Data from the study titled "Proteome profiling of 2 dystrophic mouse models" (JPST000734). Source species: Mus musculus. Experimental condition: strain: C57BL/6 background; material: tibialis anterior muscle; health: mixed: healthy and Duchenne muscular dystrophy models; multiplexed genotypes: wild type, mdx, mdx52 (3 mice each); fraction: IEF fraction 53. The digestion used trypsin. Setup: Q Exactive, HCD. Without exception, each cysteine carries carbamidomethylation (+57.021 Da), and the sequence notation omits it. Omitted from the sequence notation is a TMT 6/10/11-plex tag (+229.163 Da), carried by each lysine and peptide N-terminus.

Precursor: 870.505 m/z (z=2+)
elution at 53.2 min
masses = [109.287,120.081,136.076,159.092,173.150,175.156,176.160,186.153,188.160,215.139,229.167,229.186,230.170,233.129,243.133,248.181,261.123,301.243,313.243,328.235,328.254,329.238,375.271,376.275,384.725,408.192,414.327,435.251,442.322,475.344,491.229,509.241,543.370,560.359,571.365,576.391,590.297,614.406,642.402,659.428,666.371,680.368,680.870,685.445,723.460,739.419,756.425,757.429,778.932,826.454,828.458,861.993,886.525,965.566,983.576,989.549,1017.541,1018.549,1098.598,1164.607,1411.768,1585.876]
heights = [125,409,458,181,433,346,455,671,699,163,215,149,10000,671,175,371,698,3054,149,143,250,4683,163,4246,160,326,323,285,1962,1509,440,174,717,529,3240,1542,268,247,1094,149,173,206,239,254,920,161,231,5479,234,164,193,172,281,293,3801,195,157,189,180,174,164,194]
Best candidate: VLEADPYFTVK (prob. 0.99)
Molecular formula: C77[13C]8H132N14[15N]2O22 | Share of listed intensity explained: 86% | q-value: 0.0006 | Taxon: Mus musculus
Peak annotations:
- 376.275: y_1
- 475.344: y_2
- 576.391: y_3
- 723.460: y_4
- 886.525: y_5
- 983.576: y_6
- 1098.598: y_7
- 1411.768: y_10
- 329.238: b_1
- 442.322: b_2
- 571.365: b_3
- 642.402: b_4
- 757.429: b_5
- 1017.541: b_7
- 1164.607: b_8
- 435.251: y_5-NH3++
- 965.566: y_6-H2O
- 739.419: b_5-H2O
- 301.243: a_1
- 414.327: a_2
- 543.370: a_3
- 614.406: a_4
- 989.549: a_7
- 861.993: p-NH3++
- 215.139: internal LE-CO
- 233.129: internal PY-CO
- 243.133: internal LE
- 261.123: internal PY
- 408.192: internal PYF
- 509.241: internal PYFT
- 120.081: imm F
- 136.076: imm Y
- 230.170: cleaved tag
- 1018.549: b_7 M+1